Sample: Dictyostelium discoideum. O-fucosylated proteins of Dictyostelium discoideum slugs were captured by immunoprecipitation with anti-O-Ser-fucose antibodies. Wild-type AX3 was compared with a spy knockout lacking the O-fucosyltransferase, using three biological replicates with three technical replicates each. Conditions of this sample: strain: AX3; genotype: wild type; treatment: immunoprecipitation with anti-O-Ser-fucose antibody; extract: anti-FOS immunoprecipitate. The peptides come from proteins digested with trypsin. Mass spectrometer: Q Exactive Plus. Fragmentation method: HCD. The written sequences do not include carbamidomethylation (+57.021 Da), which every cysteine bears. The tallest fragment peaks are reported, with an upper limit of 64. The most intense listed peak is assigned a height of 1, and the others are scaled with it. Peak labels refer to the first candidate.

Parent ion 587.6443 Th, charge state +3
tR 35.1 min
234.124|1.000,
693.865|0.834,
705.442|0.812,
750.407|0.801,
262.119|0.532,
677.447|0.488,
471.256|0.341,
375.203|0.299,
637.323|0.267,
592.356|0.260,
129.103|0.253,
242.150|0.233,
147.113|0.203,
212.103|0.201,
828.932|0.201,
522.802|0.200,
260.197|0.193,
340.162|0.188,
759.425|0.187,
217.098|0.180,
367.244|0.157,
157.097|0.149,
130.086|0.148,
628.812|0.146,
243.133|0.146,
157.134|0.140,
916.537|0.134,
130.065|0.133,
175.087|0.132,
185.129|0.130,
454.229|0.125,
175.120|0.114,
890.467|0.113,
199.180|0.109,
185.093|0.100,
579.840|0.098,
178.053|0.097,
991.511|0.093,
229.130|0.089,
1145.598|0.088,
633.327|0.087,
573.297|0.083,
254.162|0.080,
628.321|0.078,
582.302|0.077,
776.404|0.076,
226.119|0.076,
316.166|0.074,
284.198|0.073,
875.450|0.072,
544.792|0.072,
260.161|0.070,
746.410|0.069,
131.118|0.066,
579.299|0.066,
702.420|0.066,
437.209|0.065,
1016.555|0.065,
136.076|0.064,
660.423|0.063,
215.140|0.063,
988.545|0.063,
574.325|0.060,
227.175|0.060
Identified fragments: y1-H2O at 129.10 | y1-NH3 at 130.09 | y1 at 147.11 | internal IL-CO at 199.18 | internal EI-CO at 215.14 | internal IL at 227.18 | a2 at 234.12 | internal LQ at 242.15 | internal EI at 243.13 | y2 at 260.20 | b2 at 262.12 | b3 at 375.20 | b4-NH3 at 471.26 | y10++ at 573.30 | y5 at 574.33 | y11-H2O++ at 628.32 | y11-NH3++ at 628.81 | y11++ at 637.32 | y12++ at 693.87 | y6 at 702.42 | y13++ at 750.41
Likeliest peptide: NFILQEAQDKANEIK (high, 99%)
PTMs: none
Molecular formula: C77H125N21O26
Backbone bonds with an ion: 8 of 14
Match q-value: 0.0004
Taxon: Dictyostelium discoideum
Measured neutral mass: 1759.911 Da
Another precursor seems to contribute: RPLPQIPNQL (2+, m/z 588.35): b2 at 254.16 | y2 at 260.16 | b3 at 367.24 | b5 at 592.36 | b6 at 705.44 | b8 at 916.54